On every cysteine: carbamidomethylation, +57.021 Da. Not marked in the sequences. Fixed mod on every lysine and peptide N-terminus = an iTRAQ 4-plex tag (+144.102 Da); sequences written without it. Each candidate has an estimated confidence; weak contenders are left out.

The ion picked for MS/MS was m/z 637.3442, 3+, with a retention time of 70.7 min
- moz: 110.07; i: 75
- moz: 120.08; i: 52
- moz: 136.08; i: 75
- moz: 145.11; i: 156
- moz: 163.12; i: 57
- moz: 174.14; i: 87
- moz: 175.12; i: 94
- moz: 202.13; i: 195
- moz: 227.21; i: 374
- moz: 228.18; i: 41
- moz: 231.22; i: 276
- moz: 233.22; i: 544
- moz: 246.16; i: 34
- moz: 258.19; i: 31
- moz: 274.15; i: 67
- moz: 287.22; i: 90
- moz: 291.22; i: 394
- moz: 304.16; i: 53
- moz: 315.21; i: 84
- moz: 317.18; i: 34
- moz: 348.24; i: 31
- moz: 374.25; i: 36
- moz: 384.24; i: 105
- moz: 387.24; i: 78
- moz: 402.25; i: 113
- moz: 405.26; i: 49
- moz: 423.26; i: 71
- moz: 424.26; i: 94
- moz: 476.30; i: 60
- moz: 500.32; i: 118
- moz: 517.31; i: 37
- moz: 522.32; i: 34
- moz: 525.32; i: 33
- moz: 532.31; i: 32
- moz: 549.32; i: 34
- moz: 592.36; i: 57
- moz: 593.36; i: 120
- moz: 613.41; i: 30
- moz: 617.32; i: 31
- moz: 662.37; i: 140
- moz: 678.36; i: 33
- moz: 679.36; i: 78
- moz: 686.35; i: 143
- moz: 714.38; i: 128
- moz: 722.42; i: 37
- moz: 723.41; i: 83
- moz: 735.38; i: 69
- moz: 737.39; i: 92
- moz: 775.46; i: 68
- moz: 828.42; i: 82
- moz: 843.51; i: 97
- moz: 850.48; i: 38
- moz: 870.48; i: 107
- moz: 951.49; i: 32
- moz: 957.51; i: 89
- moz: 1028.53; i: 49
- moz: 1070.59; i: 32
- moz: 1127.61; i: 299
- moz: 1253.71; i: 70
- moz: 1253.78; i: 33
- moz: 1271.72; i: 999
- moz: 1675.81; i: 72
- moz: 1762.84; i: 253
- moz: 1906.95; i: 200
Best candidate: IPDSEPVSINPAELER
Match confidence: 90%
Formula: C80[13C]3H136N21[15N]O29 | Calculated monoisotopic mass: 1908.9915 Da | Mass error: +10.1 ppm | Matched intensity: 15% | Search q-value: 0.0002 | Neutral mass: 1909.011 Da | Order taken from the database: P2-E5, S8-I9, A12-L14
Fragment ions:
y(1) 175.12
y(2) 304.16
y(5) 617.32
y(6) 714.38
y(7) 828.42
y(9) 1028.53
y(10) 1127.61
b(1) 258.19
b(5) 686.35
b(8)-18 951.49
whole tag 145.11

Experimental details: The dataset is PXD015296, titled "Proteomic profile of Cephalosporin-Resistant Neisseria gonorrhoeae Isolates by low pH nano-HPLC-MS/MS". Biological source: Neisseria gonorrhoeae. Sample conditions: material: cells; medium: GC agar; time: 20 h growth; extract: whole-cell lysate, tryptic peptides; itraq channels: reference strain ATCC 49226 (114) and three cephalosporin-resistant clinical isolates (115, 116, 117). Proteolysis was carried out with trypsin. Data were collected on Q Exactive.